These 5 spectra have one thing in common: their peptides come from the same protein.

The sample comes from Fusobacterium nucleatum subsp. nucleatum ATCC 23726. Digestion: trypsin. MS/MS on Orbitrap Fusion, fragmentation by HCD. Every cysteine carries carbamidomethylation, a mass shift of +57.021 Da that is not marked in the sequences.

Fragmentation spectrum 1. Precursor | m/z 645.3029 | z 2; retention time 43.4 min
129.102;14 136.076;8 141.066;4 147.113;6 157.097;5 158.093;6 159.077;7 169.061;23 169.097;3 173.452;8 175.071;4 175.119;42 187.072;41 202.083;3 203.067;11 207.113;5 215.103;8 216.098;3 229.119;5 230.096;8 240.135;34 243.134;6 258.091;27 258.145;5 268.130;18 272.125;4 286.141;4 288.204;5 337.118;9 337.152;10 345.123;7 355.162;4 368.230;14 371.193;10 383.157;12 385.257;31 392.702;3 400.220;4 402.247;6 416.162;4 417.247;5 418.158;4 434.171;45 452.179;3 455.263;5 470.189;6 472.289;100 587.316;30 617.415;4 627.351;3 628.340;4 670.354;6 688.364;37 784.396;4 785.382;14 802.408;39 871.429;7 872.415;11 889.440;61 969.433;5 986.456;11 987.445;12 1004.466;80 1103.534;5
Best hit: EGVDSNTDSPIR, 99%
Marked peaks:
129.102 → int. GV-CO
157.097 → int. GV
158.093 → y1-NH3
159.077 → a2
169.061 → b2-H2O
175.071 → int. DS-CO
175.119 → y1
187.072 → b2
202.083 → int. SN
203.067 → int. DS
215.103 → int. VD
216.098 → int. NT
258.145 → a3
268.130 → b3-H2O
272.125 → int. GVD
286.141 → b3
288.204 → y2
368.230 → y3-NH3
383.157 → b4-H2O
385.257 → y3
392.702 → y7-H2O++
418.158 → int. DSNT
455.263 → y4-NH3
470.189 → b5-H2O
472.289 → y4
587.316 → y5
670.354 → y6-H2O
688.364 → y6
784.396 → y7-H2O
785.382 → y7-NH3
802.408 → y7
871.429 → y8-H2O
872.415 → y8-NH3
889.440 → y8
986.456 → y9-H2O
987.445 → y9-NH3
1004.466 → y9
1103.534 → y10

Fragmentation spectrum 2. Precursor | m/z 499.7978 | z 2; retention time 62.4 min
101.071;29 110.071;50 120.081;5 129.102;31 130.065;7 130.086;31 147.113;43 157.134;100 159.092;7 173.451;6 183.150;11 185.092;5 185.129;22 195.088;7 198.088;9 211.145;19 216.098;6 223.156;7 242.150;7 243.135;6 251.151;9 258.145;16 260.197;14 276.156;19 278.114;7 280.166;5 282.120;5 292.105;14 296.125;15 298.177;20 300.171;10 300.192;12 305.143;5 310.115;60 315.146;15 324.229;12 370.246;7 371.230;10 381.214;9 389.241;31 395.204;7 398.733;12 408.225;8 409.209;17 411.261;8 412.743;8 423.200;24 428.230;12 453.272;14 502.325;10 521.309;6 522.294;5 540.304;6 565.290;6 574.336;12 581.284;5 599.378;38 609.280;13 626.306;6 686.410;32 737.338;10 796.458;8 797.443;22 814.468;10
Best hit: ALQSPLLEK, 99%
Marked peaks:
101.071 → imm. Q
129.102 → y1-H2O
130.086 → y1-NH3
147.113 → y1
157.134 → a2
183.150 → int. PL-CO
185.092 → int. SP
185.129 → b2
198.088 → int. QS-H2O
211.145 → int. PL
216.098 → int. QS
242.150 → int. LQ
243.135 → int. LE
258.145 → y2-H2O
276.156 → y2
280.166 → int. SPL-H2O
298.177 → int. SPL
300.192 → y5++
324.229 → int. PLL
371.230 → y3-H2O
389.241 → y3
398.733 → y7-H2O++
411.261 → int. SPLL
453.272 → int. PLLE
502.325 → y4
599.378 → y5
686.410 → y6
796.458 → y7-H2O
797.443 → y7-NH3
814.468 → y7
Probable second peptide in the scan: DGHLWQIK, charge 2, m/z 498.77; its peaks: y2 260.197, b3 310.115, b4 423.200, y4 574.336, b5 609.280, b6 737.338

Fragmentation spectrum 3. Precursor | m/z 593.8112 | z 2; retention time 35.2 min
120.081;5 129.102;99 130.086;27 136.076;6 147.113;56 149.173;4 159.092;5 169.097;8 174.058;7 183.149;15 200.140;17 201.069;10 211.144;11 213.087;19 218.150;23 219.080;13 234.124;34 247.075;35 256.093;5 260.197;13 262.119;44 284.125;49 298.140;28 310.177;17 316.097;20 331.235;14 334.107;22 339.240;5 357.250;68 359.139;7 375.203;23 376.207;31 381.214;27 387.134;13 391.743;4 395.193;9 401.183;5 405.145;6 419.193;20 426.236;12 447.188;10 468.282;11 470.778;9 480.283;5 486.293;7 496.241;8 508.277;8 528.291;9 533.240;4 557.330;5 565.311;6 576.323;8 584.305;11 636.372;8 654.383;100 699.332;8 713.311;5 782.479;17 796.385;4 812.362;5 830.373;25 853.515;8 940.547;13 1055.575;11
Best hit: MDSAKPAEPLK, 99%
Marked peaks:
129.102 → y1-H2O
130.086 → y1-NH3
147.113 → y1
169.097 → int. PA
183.149 → int. PL-CO
200.140 → int. AK
211.144 → int. PL
219.080 → a2
247.075 → b2
260.197 → y2
298.140 → int. PAE
316.097 → b3-H2O
334.107 → b3
339.240 → y3-H2O
357.250 → y3
387.134 → b4-H2O
391.743 → y7++
395.193 → int. PAEP
405.145 → b4
426.236 → int. KPAE
468.282 → y4-H2O
470.778 → y9++
486.293 → y4
508.277 → int. PAEPL
528.291 → y10++
533.240 → b5
557.330 → y5
636.372 → y6-H2O
654.383 → y6
782.479 → y7
812.362 → b8-H2O
830.373 → b8
853.515 → y8
940.547 → y9
1055.575 → y10

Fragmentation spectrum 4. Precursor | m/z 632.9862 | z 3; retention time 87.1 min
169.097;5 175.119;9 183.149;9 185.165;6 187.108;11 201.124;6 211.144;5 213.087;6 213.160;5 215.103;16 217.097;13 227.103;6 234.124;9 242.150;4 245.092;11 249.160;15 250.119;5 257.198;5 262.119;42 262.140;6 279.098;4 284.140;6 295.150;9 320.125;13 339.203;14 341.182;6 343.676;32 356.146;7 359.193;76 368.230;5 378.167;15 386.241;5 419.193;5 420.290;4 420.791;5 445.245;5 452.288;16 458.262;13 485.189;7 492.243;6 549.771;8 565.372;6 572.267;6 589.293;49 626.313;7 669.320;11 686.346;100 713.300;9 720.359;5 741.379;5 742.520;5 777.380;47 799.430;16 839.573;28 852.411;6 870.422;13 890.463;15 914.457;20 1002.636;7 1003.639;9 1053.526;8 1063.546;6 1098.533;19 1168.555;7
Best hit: KKEPEEEIDIPPWMR, 90%
Marked peaks:
175.119 → y1
242.150 → b4++
257.198 → b2
295.150 → y4++
343.676 → y5++
356.146 → int. EPE
368.230 → b3-H2O
386.241 → b3
485.189 → int. EPEE
492.243 → y3
549.771 → b9++
572.267 → y4-NH3
589.293 → y4
669.320 → y5-NH3
686.346 → y5
713.300 → int. PEEEID
741.379 → b6
799.430 → y6
852.411 → b7-H2O
870.422 → b7
914.457 → y7
1098.533 → b9

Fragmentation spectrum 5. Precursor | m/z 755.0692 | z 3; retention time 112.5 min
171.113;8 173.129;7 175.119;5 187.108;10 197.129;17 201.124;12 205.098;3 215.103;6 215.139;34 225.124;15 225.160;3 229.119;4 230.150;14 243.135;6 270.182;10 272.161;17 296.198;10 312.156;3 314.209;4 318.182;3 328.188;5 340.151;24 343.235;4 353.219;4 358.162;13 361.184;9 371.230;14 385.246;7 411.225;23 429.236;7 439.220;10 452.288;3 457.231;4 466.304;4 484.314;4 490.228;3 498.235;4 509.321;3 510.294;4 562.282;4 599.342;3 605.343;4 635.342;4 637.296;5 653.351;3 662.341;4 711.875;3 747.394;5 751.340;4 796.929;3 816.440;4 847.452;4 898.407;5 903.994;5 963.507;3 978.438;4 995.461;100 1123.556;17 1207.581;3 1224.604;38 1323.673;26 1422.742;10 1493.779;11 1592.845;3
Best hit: ELDVLTVAVVTKPFNFEGER, 99%
Marked peaks:
171.113 → int. VA
173.129 → int. TV-CO
175.119 → y1
187.108 → int. DV-CO
201.124 → int. TV
215.103 → int. DV
215.139 → a2
225.124 → b2-H2O
229.119 → int. LD
230.150 → int. TK
243.135 → b2
270.182 → int. VAV
272.161 → int. TVA
296.198 → int. VLT-H2O
314.209 → int. VLT
328.188 → int. LDV
340.151 → b3-H2O
358.162 → b3
361.184 → y3
371.230 → int. TVAV
385.246 → int. LTVA
429.236 → a4
439.220 → b4-H2O
457.231 → b4
490.228 → y4
498.235 → y8++
562.282 → y9++
637.296 → y5
653.351 → b6-H2O
662.341 → y11++
711.875 → y12++
747.394 → y13++
751.340 → y6
796.929 → y14++
847.452 → y15++
898.407 → y7
903.994 → y16++
978.438 → y8-NH3
995.461 → y8
1123.556 → y9
1207.581 → y10-NH3
1224.604 → y10
1323.673 → y11
1422.742 → y12
1493.779 → y13
1592.845 → y14

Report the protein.
Cell division protein FtsZ (ftsZ, D5RBA6).

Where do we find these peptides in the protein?
ELDVLTVAVVTKPFNFEGER (120-139), ALQSPLLEK (241-249), EGVDSNTDSPIR (315-326), MDSAKPAEPLK (327-337), KKEPEEEIDIPPWMR (342-356).

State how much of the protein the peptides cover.
19% of the sequence (67 out of 360 residues).